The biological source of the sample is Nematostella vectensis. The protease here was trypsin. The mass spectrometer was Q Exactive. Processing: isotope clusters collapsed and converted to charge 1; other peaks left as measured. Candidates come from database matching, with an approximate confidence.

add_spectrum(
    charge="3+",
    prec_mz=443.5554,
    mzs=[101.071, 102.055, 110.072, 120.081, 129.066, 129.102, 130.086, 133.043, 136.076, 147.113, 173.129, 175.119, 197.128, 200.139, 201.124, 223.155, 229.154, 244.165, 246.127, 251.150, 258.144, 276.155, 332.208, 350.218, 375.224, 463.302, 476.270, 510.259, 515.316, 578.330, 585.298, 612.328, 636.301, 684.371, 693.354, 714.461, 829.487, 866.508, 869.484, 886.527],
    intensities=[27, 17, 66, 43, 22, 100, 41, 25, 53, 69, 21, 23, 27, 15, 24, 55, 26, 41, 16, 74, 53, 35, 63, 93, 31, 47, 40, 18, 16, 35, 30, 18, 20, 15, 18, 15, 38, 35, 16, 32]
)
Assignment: HIVLDDC[+57.0215]TVEK
Reliability: 99%
Modified residues: carbamidomethylation on C7
Chemical formula: C56H93N15O20S
Calculated monoisotopic mass: 1327.6442 Da
Error: +0.1 ppm
Matched intensity: 64%
Organism: Nematostella vectensis
Fragment annotation: imm E 102.055; imm H 110.072; y1-H2O 129.102; y1-NH3 130.086; imm C(cam) 133.043; y1 147.113; int TV-CO 173.129; int TV 201.124; a2 223.155; b2 251.150; y2-H2O 258.144; y2 276.155; b3-H2O 332.208; b3 350.218; y3 375.224; b4 463.302; y4 476.270; b5 578.330; y5 636.301; b6 693.354